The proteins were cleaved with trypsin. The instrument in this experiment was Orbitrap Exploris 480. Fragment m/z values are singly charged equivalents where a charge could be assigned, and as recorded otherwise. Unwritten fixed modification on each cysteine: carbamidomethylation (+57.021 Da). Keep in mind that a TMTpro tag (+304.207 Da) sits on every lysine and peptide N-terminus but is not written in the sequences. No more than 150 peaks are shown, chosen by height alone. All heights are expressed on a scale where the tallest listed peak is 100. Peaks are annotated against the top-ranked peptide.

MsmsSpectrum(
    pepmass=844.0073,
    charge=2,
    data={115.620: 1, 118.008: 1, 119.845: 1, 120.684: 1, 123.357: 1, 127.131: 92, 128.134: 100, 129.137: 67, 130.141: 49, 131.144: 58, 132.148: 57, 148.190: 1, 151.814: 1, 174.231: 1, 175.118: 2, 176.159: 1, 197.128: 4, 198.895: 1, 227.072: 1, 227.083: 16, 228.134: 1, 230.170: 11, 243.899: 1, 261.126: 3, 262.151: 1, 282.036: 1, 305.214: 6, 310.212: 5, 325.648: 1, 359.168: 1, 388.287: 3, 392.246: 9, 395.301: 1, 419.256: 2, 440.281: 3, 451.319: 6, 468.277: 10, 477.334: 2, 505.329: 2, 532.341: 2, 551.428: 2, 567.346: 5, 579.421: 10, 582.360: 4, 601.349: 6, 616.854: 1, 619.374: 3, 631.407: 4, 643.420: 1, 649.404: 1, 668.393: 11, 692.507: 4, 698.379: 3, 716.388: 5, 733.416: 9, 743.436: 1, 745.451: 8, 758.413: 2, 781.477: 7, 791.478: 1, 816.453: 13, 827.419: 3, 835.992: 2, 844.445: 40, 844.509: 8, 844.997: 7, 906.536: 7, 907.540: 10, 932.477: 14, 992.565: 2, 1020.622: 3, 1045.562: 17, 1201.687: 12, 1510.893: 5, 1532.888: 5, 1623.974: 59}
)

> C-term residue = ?
Lysine, K.

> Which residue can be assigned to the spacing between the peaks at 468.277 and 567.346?
gap=99.069; residue=valine (V); residue mass=99.068

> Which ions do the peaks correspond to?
{"451.319": "y1", "582.360": "y2", "906.536": "y5", "468.277": "b1", "567.346": "b2", "668.393": "b3", "781.477": "b4", "992.565": "b6", "791.478": "y4-H2O", "440.281": "a1", "305.214": "intact tag", "127.131": "reporter ion", "128.134": "reporter ion", "129.137": "reporter ion", "130.141": "reporter ion", "131.144": "reporter ion", "132.148": "reporter ion"}

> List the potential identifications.
YVTLPNIMK
Assignment confidence: secure

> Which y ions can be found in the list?
y1, y2 and y5.

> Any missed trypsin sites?
Missed sites: 0.

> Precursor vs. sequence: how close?
Computed m/z 844.0090, giving -2.1 ppm error.

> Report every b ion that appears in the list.
b1, b2, b3, b4 and b6.